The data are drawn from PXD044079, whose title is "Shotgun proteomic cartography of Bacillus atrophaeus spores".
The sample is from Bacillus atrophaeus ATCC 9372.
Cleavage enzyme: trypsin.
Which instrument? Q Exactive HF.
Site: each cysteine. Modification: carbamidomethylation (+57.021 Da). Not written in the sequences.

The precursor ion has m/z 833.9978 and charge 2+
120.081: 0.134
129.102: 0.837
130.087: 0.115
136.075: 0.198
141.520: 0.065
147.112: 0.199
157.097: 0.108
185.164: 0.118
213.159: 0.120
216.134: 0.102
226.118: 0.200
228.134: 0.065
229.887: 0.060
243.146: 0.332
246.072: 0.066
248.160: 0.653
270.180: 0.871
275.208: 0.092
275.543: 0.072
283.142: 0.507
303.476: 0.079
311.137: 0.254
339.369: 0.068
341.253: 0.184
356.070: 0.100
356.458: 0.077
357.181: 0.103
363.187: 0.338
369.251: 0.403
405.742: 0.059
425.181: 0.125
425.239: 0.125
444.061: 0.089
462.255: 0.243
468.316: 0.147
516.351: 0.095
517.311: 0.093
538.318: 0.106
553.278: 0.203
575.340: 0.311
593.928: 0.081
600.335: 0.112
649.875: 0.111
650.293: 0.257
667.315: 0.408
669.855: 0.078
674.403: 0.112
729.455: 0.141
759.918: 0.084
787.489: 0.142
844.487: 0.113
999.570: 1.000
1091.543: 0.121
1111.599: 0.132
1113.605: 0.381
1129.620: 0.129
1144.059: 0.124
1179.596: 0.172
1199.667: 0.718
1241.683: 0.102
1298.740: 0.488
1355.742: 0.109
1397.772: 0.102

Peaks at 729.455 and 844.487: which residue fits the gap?
Measured gap 115.032 versus residue mass 115.027: a match to aspartate (D).

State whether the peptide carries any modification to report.
None to report.

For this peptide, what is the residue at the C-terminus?
Lysine, i.e. K.

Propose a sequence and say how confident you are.
GVLVVAQGVDNVQIKK (confidence 0.99)

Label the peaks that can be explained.
129.102 (a(2)) | 130.087 (y(1)-NH3) | 147.112 (y(1)) | 157.097 (b(2)) | 270.180 (b(3)) | 275.208 (y(2)) | 341.253 (a(4)) | 369.251 (b(4)) | 468.316 (b(5)) | 516.351 (y(4)) | 600.335 (y(11)++) | 649.875 (y(12)++) | 729.455 (y(6)) | 844.487 (y(7)) | 1111.599 (y(10)-NH3) | 1199.667 (y(11)) | 1298.740 (y(12))
Likely also present: FYNKNPDLVLVDTK/2 at m/z 833.45, with 248.160 (y(2)) | 311.137 (b(2)) | 363.187 (y(3)) | 425.181 (b(3)) | 462.255 (y(4)) | 553.278 (b(4)) | 575.340 (y(5)) | 667.315 (b(5)) | 674.403 (y(6)) | 787.489 (y(7)) | 999.570 (y(9)) | 1091.543 (b(9)) | 1113.605 (y(10)) | 1355.742 (y(12))